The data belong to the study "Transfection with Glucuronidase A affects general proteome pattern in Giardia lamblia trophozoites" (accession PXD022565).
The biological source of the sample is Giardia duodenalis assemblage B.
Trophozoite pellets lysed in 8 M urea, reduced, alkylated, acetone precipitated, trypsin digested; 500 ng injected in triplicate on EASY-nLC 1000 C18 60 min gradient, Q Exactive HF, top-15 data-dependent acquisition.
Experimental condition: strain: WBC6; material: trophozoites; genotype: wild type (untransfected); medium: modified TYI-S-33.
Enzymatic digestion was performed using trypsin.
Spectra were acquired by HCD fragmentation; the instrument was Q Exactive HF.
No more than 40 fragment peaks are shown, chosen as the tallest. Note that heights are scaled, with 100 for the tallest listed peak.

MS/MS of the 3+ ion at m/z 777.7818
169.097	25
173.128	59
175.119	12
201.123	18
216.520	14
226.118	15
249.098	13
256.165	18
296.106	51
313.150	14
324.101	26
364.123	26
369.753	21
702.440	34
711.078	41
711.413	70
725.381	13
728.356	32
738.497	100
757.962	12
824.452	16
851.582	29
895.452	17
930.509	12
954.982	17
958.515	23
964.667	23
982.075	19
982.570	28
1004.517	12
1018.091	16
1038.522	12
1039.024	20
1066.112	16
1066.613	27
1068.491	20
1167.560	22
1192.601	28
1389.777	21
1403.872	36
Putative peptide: TVPAGSSSLQPDGAVILPIKKPR (0.90)
Modified residues: none; Theoretical neutral mass: 2330.3322 Da; Precursor mass error: -3.7 ppm; Bond coverage: 7 of 22; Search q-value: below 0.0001; Precursor neutral mass: 2330.324 Da; Residues the ladder does not order: T1-V2, P3-A4, G5-Q10, P11-V15, P18-P22
Annotated peaks: 175.119 y1 | 738.497 y6 | 369.753 y6++ | 851.582 y7 | 964.667 y8 | 1403.872 y13 | 702.440 y13++ | 982.075 y19++ | 1066.112 y21++ | 711.078 y21+++ | 201.123 b2 | 757.962 y14-NH3++ | 173.128 a2 | 226.118 internal PAG | 313.150 internal PAGS | 711.413 y21+++ isotope | 982.570 y19++ isotope | 1066.613 y21++ isotope